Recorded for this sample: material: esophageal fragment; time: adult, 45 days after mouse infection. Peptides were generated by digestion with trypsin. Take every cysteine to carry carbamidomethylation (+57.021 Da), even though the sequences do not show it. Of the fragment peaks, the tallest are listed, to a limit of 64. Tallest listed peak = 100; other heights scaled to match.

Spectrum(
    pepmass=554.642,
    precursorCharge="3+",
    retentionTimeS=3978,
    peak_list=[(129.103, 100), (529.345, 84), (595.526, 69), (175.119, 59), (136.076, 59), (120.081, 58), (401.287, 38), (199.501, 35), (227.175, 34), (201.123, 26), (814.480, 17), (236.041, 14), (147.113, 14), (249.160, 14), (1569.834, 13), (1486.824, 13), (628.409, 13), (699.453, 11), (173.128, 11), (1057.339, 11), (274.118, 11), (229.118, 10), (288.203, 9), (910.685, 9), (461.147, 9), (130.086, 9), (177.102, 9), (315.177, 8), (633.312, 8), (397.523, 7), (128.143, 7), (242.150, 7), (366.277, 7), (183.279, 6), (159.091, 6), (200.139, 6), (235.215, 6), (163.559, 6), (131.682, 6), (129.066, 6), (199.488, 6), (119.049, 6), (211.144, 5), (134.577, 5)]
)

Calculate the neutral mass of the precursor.
1660.904 Da, the result of (m/z minus 1.00728) times 3.

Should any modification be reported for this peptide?
Nope.

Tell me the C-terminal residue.
Arginine [R].

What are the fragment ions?
y1 = 175.119; y2 = 288.203; y3 = 401.287; y4 = 529.345; y5 = 628.409; y6 = 699.453; y7 = 814.480; b2 = 227.175; imm(Y) = 136.076

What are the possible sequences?
LLLYTEDDAVQLIR
Match confidence: 99%
Alternatives: none in contention